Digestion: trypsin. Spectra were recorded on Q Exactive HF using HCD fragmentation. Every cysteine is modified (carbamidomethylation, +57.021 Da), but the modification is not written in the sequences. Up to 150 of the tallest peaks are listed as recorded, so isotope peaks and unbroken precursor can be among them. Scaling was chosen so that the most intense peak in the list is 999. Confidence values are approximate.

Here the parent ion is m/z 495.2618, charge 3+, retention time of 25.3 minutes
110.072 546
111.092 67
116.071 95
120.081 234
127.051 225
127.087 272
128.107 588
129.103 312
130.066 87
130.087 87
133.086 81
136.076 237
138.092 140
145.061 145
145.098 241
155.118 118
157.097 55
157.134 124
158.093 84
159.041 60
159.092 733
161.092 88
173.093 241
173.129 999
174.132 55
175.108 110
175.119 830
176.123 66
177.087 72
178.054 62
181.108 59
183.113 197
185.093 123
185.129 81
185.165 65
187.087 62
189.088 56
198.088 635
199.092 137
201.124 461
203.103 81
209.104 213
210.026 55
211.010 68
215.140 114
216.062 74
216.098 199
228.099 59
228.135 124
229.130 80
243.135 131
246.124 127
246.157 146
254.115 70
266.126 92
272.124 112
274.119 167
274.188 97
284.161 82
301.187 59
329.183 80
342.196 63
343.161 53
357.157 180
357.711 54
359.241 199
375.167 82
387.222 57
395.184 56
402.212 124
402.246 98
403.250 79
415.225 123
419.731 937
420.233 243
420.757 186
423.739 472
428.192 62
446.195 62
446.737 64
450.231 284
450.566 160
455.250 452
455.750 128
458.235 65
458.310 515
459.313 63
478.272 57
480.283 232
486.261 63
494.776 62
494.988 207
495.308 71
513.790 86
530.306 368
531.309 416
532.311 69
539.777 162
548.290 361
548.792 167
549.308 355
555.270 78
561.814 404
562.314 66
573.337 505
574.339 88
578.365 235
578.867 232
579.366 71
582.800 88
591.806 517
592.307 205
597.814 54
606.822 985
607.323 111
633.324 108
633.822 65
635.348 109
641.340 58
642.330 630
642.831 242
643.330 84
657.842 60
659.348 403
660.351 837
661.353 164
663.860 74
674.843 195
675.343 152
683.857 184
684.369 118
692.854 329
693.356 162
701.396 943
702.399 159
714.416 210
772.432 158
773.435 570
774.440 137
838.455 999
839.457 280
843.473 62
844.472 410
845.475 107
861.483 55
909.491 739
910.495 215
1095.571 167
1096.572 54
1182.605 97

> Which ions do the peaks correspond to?
y1 +R = 175.119 | y2 +A = 246.157 | y3 +L = 359.241 | y4 +V = 458.310 | y5 +D = 573.337 | y6 +Q = 701.396 | y7 +H = 838.455 | y7^2 = 419.731 | y8 +A = 909.491 | y8^2 = 455.250 | y9 +W = 1095.571 | y9^2 = 548.290 | y10 +S = 1182.605 | y10^2 = 591.806 | y11^2 +T = 642.330 | y12^2 +T = 692.854 | b2 +VT = 201.124 | y1-17 = 158.093 | y2-17 = 229.130 | y6-17 = 684.369 | y6-18^2 = 342.196 | y8-17^2 = 446.737 | y9-17^2 = 539.777 | y10-18^2 = 582.800 | y11-18^2 = 633.324 | b2-18 = 183.113 | b3-18 = 284.161 | a2 = 173.129 | int LA-28 = 157.134 | int TS-28 = 161.092 | int TT-28 = 175.108 | int AH-28 = 181.108 | int TT-18 = 185.093 | int LA = 185.129 | int TS = 189.088 | int TT = 203.103 | int AH = 209.104 | int SW-28 = 246.124 | int HQ = 266.126 | int SW = 274.119 | int QDV = 343.161 | int TSW-18 = 357.157 | int TSW = 375.167 | int WAH = 395.184 | imm. H = 110.072 | imm. W = 159.092 | a2 13C = 174.132 | y1 13C = 176.123 | y7^2 13C = 420.233 | y8^2 13C = 455.750 | y4 13C = 459.313 | y9^2 13C = 548.792 | y5 13C = 574.339 | y10^2 13C = 592.307 | y11-18^2 13C = 633.822 | y11^2 13C = 642.831 | y11^2 13C2 = 643.330 | y12^2 13C = 693.356 | y6 13C = 702.399 | y7 13C = 839.457 | y8 13C = 910.495 | y9 13C = 1096.572

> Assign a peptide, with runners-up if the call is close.
VTTSWAHQDVLAR - secure, 99%

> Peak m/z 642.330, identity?
mz=642.330; ion=y11^2; description=the last 11 residues (TSWAHQDVLAR), charge 2+

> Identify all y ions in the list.
y1, y2, y3, y4, y5, y6, y7, y8, y9, y10, y11 and y12.

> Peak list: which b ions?
b2.

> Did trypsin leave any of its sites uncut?
Missed cleavages: none.